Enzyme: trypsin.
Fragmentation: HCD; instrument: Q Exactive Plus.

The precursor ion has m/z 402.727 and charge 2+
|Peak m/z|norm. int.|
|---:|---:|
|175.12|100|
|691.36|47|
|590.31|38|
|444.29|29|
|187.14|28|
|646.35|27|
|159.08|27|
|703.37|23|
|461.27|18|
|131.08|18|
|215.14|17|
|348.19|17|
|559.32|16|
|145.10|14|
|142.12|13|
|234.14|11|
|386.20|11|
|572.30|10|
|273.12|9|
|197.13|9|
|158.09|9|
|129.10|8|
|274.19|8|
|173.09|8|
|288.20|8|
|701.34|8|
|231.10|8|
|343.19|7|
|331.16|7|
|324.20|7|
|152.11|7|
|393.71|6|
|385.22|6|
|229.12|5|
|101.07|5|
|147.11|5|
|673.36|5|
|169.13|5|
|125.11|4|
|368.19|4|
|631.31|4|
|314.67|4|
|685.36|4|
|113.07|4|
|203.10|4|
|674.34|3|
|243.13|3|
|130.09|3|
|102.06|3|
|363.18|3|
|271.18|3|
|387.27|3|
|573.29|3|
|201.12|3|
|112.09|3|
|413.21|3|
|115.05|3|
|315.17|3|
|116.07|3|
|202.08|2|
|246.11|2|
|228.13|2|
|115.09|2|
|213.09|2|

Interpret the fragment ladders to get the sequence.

With m/z 402.727 and charge 2+, the precursor has a neutral mass of 803.439 Da.

Stepping through the y ions from the C-terminus, beginning from water plus a proton (19.018):
y1 147.11: +128.09 = K
y2 234.14: +87.03 = S
y3 348.19: +114.05 = N
y4 461.27: +113.08 = L/I
y5 590.31: +129.04 = E
y6 691.36: +101.05 = T
The gap from the last y ion to the whole peptide (MH+) is 113.09, which corresponds to L/I

The assignment is LTEINSK, and calculation gives its mass as 803.439 Da. These steps cannot tell L from I.

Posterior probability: 0.99
Assigned peaks:
- 147.11: y1
- 234.14: y2
- 348.19: y3
- 461.27: y4
- 590.31: y5
- 691.36: y6
- 215.14: b2
- 129.10: y1-H2O
- 130.09: y1-NH3
- 331.16: y3-NH3
- 572.30: y5-H2O
- 573.29: y5-NH3
- 673.36: y6-H2O
- 674.34: y6-NH3
- 197.13: b2-H2O
- 187.14: a2
- 102.06: imm E